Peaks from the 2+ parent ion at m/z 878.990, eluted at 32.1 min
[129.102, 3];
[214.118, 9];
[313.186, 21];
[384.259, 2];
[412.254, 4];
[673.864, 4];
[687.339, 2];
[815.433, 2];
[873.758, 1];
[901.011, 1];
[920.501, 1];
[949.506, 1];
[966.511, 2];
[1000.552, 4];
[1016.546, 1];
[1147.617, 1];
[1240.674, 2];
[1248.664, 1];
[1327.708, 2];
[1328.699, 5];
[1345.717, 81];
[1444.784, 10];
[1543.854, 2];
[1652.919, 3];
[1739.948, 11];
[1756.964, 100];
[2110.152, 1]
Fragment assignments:
y7 687.339
y8 +K 815.433
y10 +GK 1000.552
y11 +F 1147.617
y12 +T 1248.664
y13 +P 1345.717
y14 +V 1444.784
y15 +V 1543.854
b2 +VN 214.118
b3 +V 313.186
b4 +V 412.254
y13-H2O 1327.708
y13-NH3 1328.699
a4 384.259
p 1756.964
Proposed peptide: VNVVPTFGKKKGPNANS (secure)
PTMs: none | Molecular formula: C78H129N23O23 | Monoisotopic mass: 1755.9632 Da | Matched intensity: 89%

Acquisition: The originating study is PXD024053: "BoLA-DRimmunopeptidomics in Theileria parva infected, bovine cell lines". The sample was obtained from Bos taurus. Take into account that no protease digestion was applied to these peptides.